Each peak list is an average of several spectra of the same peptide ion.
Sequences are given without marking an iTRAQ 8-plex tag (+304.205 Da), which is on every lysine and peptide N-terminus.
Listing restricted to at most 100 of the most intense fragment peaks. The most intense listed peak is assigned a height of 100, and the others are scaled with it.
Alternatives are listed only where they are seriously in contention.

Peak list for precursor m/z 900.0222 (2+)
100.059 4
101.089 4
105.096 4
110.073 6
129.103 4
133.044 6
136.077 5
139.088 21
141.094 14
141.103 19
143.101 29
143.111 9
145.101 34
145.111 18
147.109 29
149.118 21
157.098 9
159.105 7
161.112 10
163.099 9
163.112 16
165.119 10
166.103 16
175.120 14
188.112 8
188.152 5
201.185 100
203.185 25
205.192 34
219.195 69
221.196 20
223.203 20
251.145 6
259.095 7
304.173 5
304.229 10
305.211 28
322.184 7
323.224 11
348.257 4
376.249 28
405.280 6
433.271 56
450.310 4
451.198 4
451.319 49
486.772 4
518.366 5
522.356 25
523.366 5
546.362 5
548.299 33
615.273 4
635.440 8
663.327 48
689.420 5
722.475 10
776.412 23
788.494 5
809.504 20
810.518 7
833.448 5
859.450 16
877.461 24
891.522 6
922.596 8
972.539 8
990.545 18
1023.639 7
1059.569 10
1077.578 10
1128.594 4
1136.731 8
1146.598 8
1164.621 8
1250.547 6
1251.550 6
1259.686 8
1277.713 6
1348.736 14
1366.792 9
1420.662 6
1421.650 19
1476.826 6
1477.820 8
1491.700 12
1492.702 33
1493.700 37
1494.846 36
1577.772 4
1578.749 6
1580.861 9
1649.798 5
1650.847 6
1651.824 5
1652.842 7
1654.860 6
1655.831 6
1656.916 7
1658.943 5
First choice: QDDLTISSLAK, 99%
Modified residues: only the fixed ones
Molecular formula: C64[13C]14H135N19[15N]2O26
Calculated mass: 1798.0298 Da
Intensity explained: 34%
Protein: Inhibitor of vertebrate lysozyme (ivy, P0AD59)
Protein's organism: Escherichia coli
Order taken from the database: none
Annotation: 451.319 (y1), 522.356 (y2), 635.440 (y3), 722.475 (y4), 809.504 (y5), 922.596 (y6), 1023.639 (y7), 1136.731 (y8), 1366.792 (y10), 433.271 (b1), 548.299 (b2), 663.327 (b3), 776.412 (b4), 877.461 (b5), 990.545 (b6), 1077.578 (b7), 1164.621 (b8), 1277.713 (b9), 1348.736 (b10), 859.450 (b5-H2O), 972.539 (b6-H2O), 1059.569 (b7-H2O), 1146.598 (b8-H2O), 1259.686 (b9-H2O), 405.280 (a1), 891.522 (precursor-NH3^2), 305.211 (intact tag), 523.366 (y2 isotope), 810.518 (y5 isotope)

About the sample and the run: The sample was prepared from Escherichia coli. Precursors were fragmented using HCD.